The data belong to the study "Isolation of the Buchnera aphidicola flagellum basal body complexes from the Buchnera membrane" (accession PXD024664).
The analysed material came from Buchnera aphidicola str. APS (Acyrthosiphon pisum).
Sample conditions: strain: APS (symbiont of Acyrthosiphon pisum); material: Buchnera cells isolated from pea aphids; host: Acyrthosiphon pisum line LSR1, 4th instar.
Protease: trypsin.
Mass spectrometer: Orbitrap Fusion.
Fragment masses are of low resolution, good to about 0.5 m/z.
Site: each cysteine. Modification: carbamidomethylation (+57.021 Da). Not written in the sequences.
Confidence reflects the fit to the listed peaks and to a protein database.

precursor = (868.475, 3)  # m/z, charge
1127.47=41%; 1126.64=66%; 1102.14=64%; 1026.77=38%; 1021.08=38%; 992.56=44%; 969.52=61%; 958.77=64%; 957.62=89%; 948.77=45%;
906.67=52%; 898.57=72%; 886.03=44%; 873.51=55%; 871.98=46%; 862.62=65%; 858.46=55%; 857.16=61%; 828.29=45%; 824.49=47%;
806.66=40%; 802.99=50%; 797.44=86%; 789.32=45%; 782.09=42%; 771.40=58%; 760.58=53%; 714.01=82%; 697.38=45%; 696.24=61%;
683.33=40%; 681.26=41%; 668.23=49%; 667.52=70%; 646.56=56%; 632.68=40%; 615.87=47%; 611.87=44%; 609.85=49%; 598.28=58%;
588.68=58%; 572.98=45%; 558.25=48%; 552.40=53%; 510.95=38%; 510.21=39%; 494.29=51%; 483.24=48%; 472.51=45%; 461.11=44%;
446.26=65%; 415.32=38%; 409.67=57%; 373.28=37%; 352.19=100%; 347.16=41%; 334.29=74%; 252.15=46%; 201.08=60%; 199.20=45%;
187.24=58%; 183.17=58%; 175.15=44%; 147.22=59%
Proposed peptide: DVHSIDPVSLIAFDHVVITVEAVK
Confidence: 90%
PTMs: none
Monoisotopic mass: 2602.4007 Da
Bonds covered: 9 of 23
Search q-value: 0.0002
Protein match: Large ribosomal subunit protein uL4 (rplD, P57590)
Location: 171-194
Measured neutral mass: 2602.403 Da
Fragment annotation: 147.22 is y1, 446.26 is y4, 646.56 is y6, 858.46 is y8, 957.62 is y9, 771.40 is y14^2, 969.52 is y18^2, 1026.77 is y19^2, 1126.64 is y21^2, 352.19 is b3, 873.51 is b16^2, 187.24 is a2, 552.40 is b5 or y15^3, 958.77 is y9 M+1